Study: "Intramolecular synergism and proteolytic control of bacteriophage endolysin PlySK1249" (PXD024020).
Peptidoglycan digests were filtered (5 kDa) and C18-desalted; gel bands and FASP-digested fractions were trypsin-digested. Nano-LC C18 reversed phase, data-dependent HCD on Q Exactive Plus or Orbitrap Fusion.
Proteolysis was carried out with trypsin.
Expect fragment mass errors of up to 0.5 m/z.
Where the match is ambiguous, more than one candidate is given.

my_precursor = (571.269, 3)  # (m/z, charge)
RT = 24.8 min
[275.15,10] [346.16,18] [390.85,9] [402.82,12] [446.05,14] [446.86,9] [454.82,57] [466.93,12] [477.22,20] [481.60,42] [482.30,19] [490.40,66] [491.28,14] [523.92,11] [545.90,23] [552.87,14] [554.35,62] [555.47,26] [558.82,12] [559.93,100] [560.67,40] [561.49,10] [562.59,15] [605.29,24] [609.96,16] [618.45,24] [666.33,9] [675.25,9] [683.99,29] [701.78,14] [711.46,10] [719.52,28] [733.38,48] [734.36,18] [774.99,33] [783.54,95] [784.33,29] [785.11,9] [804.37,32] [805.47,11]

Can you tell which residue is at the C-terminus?
K (lysine).

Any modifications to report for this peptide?
No, none.

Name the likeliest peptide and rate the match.
NHVNSNNQAQQMAQK 0.99

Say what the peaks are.
b14(2+) 783.54; b9(2+) 490.40; b10(2+) 554.35; b8(2+) 454.82; y6 733.38; y7 804.37; b12(2+) 683.99; b13(2+) 719.52; b11(2+) 618.45; y5 605.29; y4 477.22; y6 13C 734.36; y3 346.16; y8(2+) 466.93; y7(2+) 402.82; y7 13C 805.47; y9(2+) 523.92; y2 275.15; b6 666.33; b7(2+) 390.85